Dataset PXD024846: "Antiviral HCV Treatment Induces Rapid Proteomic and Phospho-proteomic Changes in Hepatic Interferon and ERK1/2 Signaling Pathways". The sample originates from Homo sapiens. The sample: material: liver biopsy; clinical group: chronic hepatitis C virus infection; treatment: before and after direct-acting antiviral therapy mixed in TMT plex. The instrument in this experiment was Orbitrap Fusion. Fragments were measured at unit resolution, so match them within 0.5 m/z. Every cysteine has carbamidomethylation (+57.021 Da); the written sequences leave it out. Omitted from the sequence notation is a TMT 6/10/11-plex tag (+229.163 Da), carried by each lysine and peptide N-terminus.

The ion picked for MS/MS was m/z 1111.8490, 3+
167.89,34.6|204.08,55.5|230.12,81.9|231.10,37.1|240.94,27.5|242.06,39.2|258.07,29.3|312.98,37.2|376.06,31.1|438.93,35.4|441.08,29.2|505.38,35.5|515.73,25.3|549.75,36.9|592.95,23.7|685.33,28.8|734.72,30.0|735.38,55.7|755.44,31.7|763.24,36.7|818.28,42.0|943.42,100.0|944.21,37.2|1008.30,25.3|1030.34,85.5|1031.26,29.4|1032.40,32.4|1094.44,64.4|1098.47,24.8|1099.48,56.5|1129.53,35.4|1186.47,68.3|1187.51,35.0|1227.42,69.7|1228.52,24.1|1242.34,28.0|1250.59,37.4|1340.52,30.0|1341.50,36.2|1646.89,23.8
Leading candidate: unknown
Observed mass: 3332.525 Da